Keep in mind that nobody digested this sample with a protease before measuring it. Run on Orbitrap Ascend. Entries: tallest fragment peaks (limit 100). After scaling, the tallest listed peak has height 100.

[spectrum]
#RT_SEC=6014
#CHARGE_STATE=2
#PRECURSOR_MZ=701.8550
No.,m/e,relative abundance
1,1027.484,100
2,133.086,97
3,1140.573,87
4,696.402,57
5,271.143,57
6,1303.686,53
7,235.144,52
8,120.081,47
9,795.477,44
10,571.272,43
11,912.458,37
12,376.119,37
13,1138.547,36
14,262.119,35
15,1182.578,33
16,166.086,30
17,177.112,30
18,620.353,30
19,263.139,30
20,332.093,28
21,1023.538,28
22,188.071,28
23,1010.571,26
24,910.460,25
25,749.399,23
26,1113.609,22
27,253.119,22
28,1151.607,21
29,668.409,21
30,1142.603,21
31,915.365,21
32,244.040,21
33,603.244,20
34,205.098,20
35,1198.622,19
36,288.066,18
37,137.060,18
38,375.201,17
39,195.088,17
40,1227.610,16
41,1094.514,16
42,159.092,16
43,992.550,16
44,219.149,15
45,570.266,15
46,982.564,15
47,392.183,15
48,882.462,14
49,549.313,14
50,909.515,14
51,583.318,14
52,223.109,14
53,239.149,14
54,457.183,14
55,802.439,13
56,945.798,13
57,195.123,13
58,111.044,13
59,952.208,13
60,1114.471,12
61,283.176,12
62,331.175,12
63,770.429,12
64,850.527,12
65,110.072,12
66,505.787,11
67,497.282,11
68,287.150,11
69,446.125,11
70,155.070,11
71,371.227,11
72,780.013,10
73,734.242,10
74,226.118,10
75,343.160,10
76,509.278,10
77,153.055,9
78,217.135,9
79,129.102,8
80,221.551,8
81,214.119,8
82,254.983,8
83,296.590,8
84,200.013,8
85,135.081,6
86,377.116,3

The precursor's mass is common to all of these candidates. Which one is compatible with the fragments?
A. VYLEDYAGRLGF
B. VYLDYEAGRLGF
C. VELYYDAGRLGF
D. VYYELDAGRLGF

B
b and y ions that find a matching peak: 7 for A, 10 for B, 4 for C and 6 for D.

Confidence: near certain, 99%
Peak assignments: 166.09 y1 | 223.11 y2 | 549.31 y5 | 620.35 y6 | 749.40 y7 | 375.20 y7^2 | 912.46 y8 | 1027.48 y9 | 1140.57 y10 | 263.14 b2 | 205.10 y2-H2O | 235.14 a2 | 392.18 internal-YLD | 120.08 F immonium